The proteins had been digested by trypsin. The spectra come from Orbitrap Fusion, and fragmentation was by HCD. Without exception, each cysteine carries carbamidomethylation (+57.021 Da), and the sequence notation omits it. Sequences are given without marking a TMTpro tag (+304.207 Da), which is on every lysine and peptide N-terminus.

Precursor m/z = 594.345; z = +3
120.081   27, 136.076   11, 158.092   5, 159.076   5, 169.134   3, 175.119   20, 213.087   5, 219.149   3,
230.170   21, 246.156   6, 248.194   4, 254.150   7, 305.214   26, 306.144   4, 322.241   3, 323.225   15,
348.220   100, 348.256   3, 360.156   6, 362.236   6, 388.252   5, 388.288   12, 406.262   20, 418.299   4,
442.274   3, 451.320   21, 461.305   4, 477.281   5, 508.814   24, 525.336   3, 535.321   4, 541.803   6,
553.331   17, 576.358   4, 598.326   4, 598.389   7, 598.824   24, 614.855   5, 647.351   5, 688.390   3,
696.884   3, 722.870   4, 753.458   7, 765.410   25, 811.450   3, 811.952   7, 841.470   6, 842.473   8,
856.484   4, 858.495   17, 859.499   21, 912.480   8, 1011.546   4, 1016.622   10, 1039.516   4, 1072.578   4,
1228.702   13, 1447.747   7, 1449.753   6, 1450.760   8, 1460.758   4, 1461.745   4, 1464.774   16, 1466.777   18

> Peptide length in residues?
9 residues in total.

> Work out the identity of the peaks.
m/z 175.119: y1+
m/z 1016.622: y5+
m/z 508.814: y5++
m/z 1228.702: y7+
m/z 614.855: y7++
m/z 688.390: y8++
m/z 406.262: b1+
m/z 553.331: b2+
m/z 765.410: b4+
m/z 912.480: b5+
m/z 1011.546: b6+
m/z 158.092: y1-NH3+
m/z 753.458: y3-NH3+
m/z 535.321: b2-H2O+
m/z 525.336: a2+
m/z 360.156: internal FPD
m/z 120.081: imm(F)
m/z 136.076: imm(Y)
m/z 305.214: intact tag

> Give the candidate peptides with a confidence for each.
TFPDFVYKR, probability 0.99

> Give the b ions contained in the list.
b1, b2, b4, b5 and b6.

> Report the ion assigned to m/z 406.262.
Ion: b1+. m/z: 406.262. Corresponds to the first residue (T), charge 1+.

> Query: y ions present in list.
y1, y5, y7 and y8.